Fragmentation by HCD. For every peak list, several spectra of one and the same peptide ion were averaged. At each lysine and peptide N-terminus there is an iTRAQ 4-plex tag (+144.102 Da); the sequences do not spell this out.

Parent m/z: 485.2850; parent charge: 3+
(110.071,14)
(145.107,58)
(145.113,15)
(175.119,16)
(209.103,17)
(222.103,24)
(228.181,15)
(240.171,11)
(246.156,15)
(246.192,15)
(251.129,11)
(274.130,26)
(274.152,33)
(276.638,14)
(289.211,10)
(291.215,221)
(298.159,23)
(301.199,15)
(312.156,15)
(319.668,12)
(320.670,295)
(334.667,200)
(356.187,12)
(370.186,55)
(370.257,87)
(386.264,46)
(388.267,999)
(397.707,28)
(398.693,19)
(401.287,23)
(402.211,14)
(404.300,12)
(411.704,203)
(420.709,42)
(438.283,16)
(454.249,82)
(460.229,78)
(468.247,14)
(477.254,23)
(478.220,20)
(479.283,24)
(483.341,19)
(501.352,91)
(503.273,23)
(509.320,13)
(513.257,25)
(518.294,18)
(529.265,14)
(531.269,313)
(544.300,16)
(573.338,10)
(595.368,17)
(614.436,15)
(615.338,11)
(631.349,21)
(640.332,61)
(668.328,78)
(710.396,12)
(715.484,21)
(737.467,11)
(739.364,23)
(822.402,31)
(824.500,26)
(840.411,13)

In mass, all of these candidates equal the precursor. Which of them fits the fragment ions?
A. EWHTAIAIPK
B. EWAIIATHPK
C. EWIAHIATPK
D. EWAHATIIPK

Choice D (EWAHATIIPK).

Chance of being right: 99%
Explained peaks:
| m/z | ion |
|---|---|
| 291.215 | y(1) |
| 388.267 | y(2) |
| 501.352 | y(3) |
| 614.436 | y(4) |
| 715.484 | y(5) |
| 274.152 | b(1) |
| 460.229 | b(2) |
| 531.269 | b(3) |
| 668.328 | b(4) |
| 334.667 | b(4)++ |
| 739.364 | b(5) |
| 370.186 | b(5)++ |
| 840.411 | b(6) |
| 420.709 | b(6)++ |
| 477.254 | b(7)++ |
| 370.257 | y(2)-H2O |
| 483.341 | y(3)-H2O |
| 513.257 | b(3)-H2O |
| 822.402 | b(6)-H2O |
| 411.704 | b(6)-H2O++ |
| 468.247 | b(7)-H2O++ |
| 246.156 | a(1) |
| 503.273 | a(3) |
| 640.332 | a(4) |
| 479.283 | precursor-H2O+++ |
| 209.103 | int(AH) |
| 110.071 | imm(H) |
| 145.107 | whole tag |